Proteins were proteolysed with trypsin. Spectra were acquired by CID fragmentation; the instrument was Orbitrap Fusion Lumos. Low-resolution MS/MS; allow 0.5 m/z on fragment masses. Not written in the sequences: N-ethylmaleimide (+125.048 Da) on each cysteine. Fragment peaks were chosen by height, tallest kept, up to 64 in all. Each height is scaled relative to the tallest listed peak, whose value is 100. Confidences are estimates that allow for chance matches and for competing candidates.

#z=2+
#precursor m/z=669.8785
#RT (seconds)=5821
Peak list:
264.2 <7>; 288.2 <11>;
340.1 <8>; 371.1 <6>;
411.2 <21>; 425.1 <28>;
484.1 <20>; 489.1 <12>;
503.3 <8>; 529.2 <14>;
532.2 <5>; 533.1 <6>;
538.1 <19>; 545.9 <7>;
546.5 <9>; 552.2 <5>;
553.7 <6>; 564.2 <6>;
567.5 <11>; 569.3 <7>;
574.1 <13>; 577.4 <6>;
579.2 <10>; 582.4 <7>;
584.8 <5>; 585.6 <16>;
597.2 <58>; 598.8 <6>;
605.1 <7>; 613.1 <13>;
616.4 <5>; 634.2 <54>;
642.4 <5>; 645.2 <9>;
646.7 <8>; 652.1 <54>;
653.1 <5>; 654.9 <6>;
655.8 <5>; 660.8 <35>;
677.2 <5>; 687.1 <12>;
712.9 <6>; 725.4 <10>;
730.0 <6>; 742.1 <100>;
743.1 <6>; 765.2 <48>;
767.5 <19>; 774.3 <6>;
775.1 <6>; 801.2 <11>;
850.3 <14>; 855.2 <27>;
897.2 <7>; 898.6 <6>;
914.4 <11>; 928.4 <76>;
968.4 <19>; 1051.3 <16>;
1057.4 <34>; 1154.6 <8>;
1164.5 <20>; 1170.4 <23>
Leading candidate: APLEYINLHIR
P(correct): 0.99
PTMs: none | Theoretical neutral mass: 1337.7456 Da | Cleavages seen: 10 of 10 | Specificity: one end was not made by the enzyme
Peak identities:
- 288.2: y(2)
- 411.2: b(4)
- 425.1: y(3)
- 529.2: y(8)++
- 538.1: y(4)
- 574.1: b(5)
- 585.6: y(9)++
- 634.2: y(10)++
- 652.1: y(5)
- 653.1: y(5) iso1
- 660.8: precursor-H2O++
- 687.1: b(6)
- 765.2: y(6)
- 801.2: b(7)
- 914.4: b(8)
- 928.4: y(7)
- 1051.3: b(9)
- 1057.4: y(8)
- 1164.5: b(10)
- 1170.4: y(9)